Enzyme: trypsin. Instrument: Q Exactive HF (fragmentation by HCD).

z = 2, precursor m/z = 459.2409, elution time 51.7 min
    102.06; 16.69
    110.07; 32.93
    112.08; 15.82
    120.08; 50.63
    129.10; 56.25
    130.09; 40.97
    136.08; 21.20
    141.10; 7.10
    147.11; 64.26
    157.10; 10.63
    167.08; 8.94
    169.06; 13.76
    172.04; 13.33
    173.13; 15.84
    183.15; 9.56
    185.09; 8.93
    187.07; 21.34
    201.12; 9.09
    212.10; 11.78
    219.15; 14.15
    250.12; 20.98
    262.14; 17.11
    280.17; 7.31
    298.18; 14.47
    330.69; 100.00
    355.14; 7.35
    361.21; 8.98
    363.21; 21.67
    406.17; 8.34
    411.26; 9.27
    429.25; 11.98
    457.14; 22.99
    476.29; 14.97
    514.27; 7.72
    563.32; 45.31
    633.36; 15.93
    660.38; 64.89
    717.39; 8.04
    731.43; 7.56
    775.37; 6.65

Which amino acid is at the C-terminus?
It is lysine (K).

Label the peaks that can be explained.
y1 +K at 147.11, y2 +C at 250.12, y3 +L at 363.21, y4 +L at 476.29, y5 +S at 563.32, y6 +P at 660.38, y6²⁺ at 330.69, b2 +EG at 187.07, y1-H2O at 129.10, y1-NH3 at 130.09, b2-H2O at 169.06, a1 at 102.06, internal-PS-CO at 157.10, internal-PS-H2O at 167.08, internal-SL-CO at 173.13, internal-PS at 185.09, internal-SL at 201.12, internal-PSL-H2O at 280.17, internal-PSL at 298.18, internal-PSLL at 411.26, internal-PSLLC at 514.27

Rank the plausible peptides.
EGAPSLLCK
Match probability: 99%
Next best: none found